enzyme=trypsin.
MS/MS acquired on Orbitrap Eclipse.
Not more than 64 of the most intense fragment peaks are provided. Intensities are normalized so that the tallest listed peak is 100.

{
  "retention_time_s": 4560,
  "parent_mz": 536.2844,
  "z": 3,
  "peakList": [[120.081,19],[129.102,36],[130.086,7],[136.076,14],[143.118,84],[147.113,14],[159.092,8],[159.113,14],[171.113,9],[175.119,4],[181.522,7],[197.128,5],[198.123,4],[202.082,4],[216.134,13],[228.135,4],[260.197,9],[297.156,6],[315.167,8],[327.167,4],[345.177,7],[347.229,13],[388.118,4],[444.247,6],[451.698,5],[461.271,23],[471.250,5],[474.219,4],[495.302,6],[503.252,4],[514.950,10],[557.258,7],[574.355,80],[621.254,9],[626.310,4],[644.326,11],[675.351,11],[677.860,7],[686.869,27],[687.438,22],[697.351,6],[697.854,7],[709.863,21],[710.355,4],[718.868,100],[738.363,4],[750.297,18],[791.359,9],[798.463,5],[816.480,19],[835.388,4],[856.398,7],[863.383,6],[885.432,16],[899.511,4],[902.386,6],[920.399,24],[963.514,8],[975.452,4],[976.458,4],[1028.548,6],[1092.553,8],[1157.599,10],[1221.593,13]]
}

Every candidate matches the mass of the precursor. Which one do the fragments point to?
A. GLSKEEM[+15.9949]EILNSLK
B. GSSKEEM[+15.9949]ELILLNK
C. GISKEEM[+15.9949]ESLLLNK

Candidate A: GLSKEEM[+15.9949]EILNSLK.

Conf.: 0.99
Annotated peaks: 129.102 y1-H2O, 130.086 y1-NH3, 143.118 a2, 147.113 y1, 171.113 b2, 198.123 int. SK-H2O, 202.082 int. NS, 216.134 int. SK, 228.135 int. LN, 260.197 y2, 297.156 int. LNS-H2O, 315.167 int. LNS, 327.167 int. SKE-H2O, 345.177 int. SKE, 347.229 y3, 444.247 y4-NH3, 451.698 b8-H2O²⁺, 461.271 y4, 474.219 int. SKEE, 503.252 int. M[+15.9949]EIL, 514.950 parent-CH4SO³⁺, 574.355 y5, 626.310 b6-H2O, 644.326 b6, 675.351 y11²⁺, 686.869 y12-CH4SO²⁺, 687.438 y6, 709.863 y12-H2O²⁺, 710.355 y12-NH3²⁺, 718.868 y12²⁺, 791.359 b7, 798.463 y7-H2O, 816.480 y7, 856.398 b8-CH4SO, 902.386 b8-H2O, 920.399 b8, 963.514 y8, 1092.553 y9, 1157.599 y10-CH4SO, 1221.593 y10